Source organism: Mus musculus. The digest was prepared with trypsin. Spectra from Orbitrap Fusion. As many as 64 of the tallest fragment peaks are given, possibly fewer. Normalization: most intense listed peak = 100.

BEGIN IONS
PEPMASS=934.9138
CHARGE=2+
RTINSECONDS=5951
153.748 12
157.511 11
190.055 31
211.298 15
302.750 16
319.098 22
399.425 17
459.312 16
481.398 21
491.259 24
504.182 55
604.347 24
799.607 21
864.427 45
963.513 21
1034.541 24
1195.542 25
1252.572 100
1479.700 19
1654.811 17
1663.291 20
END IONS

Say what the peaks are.
m/z 1252.572: y12
m/z 504.182: b5
m/z 864.427: y8
m/z 190.055: b1
m/z 1195.542: y11
m/z 604.347: y6
m/z 491.259: y5
m/z 1034.541: y10
m/z 319.098: b2
m/z 963.513: y9
m/z 1479.700: y15

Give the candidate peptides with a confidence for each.
(ac)-M(ox)EAGGLGC(cm)AVC(cm)VLTGASR
Chance of being right: 0.98

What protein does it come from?
Sepiapterin reductase (Spr, Q91XH5), residues 1 to 18.

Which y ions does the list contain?
y5, y6, y8, y9, y10, y11, y12 and y15.

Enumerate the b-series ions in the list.
b1, b2 and b5.